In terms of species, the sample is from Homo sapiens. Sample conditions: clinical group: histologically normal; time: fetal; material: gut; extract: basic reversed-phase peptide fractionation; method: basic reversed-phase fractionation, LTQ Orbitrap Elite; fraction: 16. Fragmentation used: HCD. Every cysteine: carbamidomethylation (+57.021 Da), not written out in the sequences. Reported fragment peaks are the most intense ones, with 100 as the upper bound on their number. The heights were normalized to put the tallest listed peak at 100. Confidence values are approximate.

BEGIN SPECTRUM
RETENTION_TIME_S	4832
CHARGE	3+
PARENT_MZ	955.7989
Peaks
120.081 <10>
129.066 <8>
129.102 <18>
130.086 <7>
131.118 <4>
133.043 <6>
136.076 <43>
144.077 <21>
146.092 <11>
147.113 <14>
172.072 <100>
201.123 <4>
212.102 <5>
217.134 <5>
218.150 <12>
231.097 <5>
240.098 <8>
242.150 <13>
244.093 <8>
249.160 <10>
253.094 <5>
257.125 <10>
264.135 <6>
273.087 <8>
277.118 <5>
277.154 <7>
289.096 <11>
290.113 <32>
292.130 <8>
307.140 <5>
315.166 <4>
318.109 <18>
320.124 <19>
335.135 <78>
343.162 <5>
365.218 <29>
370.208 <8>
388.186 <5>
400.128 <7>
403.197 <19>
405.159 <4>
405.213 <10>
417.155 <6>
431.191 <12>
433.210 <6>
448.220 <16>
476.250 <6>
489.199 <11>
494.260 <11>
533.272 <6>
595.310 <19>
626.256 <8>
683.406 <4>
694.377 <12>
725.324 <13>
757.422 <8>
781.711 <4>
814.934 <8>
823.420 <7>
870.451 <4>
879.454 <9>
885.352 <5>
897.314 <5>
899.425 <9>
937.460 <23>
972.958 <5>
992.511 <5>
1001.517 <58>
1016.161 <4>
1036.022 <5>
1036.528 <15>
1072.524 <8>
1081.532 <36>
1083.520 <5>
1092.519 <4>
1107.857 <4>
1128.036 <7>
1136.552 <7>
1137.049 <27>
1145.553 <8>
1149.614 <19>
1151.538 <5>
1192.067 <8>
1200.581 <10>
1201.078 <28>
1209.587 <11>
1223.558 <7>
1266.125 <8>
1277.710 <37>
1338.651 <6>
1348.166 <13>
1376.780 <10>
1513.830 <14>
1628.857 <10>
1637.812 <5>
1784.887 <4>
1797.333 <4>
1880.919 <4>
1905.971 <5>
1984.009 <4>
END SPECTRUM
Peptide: (carb)-QYLQQCPFEDHVKLVNEVTEFAK [0.99]
Modified residues: carbamylation on the N-terminus
Mass error: -1.9 ppm
Protein: Albumin (ALB, P02768)
Organism: Homo sapiens
Precursor neutral mass: 2864.375 Da
Order not fixed by the main ion series: P7-F8
Fragment ions:
  120.081 immonium F
  129.102 y1-H2O
  130.086 y1-NH3
  133.043 immonium C(cam)
  136.076 immonium Y
  144.077 a1
  147.113 y1
  172.072 b1
  201.123 y2-NH3
  218.150 y2
  231.097 internal-TE
  242.150 internal-LQ
  244.093 internal-NE
  249.160 internal-YL-CO
  253.094 internal-DH
  257.125 internal-QQ
  277.118 internal-FE
  277.154 internal-YL
  289.096 internal-QC
  307.140 a2
  318.109 b2-NH3
  335.135 b2
  343.162 internal-VNE
  365.218 y3
  370.208 internal-LQQ
  405.159 internal-CPF
  405.213 internal-YLQ
  417.155 internal-QQC
  431.191 b3-NH3
  448.220 b3
  476.250 y4-H2O
  489.199 internal-PFED
  494.260 y4
  533.272 internal-YLQQ
  595.310 y5
  626.256 internal-PFEDH
  694.377 y6
  725.324 internal-PFEDHV
  757.422 y13++
  814.934 y14++
  823.420 y7
  870.451 y15-H2O++
  879.454 y15++
  937.460 y8
  992.511 y17-H2O++
  1001.517 y17++
  1036.528 y9
  1072.524 y18-H2O++
  1081.532 y18++
  1136.552 y19-H2O++
  1137.049 y19-NH3++
  1145.553 y19++
  1149.614 y10
  1200.581 y20-H2O++
  1201.078 y20-NH3++
  1209.587 y20++
  1266.125 y21++
  1277.710 y11
  1338.651 y22-H2O++
  1376.780 y12
  1513.830 y13
  1628.857 y14
  1984.009 y17-H2O